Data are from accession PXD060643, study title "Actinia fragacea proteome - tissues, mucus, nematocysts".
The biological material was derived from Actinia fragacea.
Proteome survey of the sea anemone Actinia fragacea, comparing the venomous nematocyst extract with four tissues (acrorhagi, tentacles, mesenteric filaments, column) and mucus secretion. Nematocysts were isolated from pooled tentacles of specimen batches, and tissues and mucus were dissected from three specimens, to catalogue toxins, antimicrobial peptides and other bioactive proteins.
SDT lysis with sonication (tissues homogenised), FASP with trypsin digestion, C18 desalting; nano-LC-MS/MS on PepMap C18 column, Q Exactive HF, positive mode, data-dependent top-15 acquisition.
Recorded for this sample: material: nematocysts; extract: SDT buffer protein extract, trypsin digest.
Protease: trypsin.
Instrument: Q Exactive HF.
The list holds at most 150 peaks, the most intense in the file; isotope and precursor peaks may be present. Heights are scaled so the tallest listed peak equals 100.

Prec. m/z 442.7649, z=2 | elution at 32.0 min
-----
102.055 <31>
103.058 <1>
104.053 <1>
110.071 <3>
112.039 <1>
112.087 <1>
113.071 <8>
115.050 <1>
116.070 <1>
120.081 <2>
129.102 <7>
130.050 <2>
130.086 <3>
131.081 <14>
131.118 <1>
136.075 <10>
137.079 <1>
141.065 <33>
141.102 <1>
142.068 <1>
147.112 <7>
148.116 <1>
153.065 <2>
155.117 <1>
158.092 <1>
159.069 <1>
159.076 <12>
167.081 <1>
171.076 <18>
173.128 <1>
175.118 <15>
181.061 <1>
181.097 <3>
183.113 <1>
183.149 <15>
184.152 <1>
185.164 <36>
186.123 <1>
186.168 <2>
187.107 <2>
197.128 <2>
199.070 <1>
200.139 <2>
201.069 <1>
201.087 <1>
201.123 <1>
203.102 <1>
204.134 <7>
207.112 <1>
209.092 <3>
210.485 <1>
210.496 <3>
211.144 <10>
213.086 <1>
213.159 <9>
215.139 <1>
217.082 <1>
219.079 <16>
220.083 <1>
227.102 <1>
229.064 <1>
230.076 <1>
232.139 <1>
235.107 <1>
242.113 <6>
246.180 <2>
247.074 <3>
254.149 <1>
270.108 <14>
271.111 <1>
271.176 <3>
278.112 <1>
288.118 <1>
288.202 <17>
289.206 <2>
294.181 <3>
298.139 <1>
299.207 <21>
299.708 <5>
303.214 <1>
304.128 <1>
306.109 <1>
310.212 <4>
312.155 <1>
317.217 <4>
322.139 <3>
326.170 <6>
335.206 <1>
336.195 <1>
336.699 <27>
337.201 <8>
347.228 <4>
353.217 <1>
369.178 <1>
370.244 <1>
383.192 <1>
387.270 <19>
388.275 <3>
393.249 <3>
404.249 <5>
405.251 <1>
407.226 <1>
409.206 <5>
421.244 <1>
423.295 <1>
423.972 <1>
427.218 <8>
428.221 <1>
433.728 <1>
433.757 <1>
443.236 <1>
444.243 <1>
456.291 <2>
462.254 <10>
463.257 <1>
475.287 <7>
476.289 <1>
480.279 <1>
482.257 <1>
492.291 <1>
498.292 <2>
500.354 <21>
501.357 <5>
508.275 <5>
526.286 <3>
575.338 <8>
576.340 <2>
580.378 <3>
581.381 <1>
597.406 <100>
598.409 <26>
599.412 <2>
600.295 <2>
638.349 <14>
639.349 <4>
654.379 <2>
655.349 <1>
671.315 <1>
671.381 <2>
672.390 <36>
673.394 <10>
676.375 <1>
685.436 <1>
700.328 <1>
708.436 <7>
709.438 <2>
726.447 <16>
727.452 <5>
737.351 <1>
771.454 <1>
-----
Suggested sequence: GTEPLVLR - 99%
PTMs: none; Elemental formula: C39H69N11O12; Theoretical neutral mass: 883.5127 Da; Neutral mass: 883.515 Da; Order not shown by the fragments: G1-T2
Fragment assignments:
- y1, 175.118
- y2, 288.202
- y3, 387.270
- y4, 500.354
- y5, 597.406
- y5++, 299.207
- y6, 726.447
- b2, 159.076
- b3, 288.118
- y1-NH3, 158.092
- y2-NH3, 271.176
- y3-NH3, 370.244
- y5-NH3, 580.378
- y6-H2O, 708.436
- b2-H2O, 141.065
- b3-H2O, 270.108
- a2, 131.081
- parent-H2O++, 433.757
- int. PL-CO, 183.149
- int. LV-CO, 185.164
- int. EP-H2O, 209.092
- int. PL, 211.144
- int. LV, 213.159
- int. EP, 227.102
- int. PLV, 310.212
- int. PLVL, 423.295
- imm E, 102.055
- imm R-NH3, 112.087
- imm E iso1, 103.058
- b2-H2O iso1, 142.068
- int. PL-CO iso1, 184.152
- int. LV-CO iso1, 186.168
- b3-H2O iso1, 271.111
- y2 iso1, 289.206
- y5++ iso1, 299.708
- y3 iso1, 388.275
- y4 iso1, 501.357
- y5-NH3 iso1, 581.381
- y5 iso1, 598.409
- y5 iso2, 599.412
- y6-H2O iso1, 709.438
- y6 iso1, 727.452